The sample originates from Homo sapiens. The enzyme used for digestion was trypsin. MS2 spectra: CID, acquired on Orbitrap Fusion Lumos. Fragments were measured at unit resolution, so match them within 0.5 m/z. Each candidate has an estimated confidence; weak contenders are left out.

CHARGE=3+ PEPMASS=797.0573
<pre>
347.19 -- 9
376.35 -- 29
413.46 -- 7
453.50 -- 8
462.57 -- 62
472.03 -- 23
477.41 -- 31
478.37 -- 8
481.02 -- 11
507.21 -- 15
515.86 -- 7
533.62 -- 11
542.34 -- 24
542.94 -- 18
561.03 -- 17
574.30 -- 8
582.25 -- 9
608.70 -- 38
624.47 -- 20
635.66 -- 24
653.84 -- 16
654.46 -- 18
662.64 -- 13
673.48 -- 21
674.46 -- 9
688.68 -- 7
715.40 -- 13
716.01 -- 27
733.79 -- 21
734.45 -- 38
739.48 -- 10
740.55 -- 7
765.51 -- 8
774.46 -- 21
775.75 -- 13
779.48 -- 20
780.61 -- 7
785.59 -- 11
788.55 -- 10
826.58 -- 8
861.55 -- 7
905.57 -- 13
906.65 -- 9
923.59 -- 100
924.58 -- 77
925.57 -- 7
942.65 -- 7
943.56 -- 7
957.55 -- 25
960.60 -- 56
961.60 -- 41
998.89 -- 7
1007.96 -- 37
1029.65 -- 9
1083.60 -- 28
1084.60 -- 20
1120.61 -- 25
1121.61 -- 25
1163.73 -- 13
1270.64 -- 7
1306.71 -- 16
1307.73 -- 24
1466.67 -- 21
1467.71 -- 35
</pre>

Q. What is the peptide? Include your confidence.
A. [TMT6plex]-SQEVTSVC[Carbamidomethyl]WC[Carbamidomethyl]PSDFTK[TMT6plex]
Confidence: 0.99

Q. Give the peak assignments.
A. 376.35 y1, 462.57 y6++, 477.41 y2, 478.37 y2 isotope, 481.02 b7++, 542.34 y7++, 561.03 b8++, 574.30 b3, 624.47 y3, 635.66 y8++, 653.84 b9++, 673.48 b4, 674.46 b4 isotope, 715.40 y9++, 733.79 b10++, 739.48 y4, 774.46 b5, 826.58 y5, 861.55 b6, 905.57 y6-H2O, 906.65 y6-H2O isotope, 923.59 y6, 942.65 b7-H2O, 960.60 b7, 961.60 b7 isotope, 1083.60 y7, 1084.60 y7 isotope, 1120.61 b8, 1306.71 b9, 1466.67 b10

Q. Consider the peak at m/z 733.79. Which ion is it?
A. m/z 733.79 corresponds to b10++, i.e. the first 10 residues (SQEVTSVCWC), charge 2+.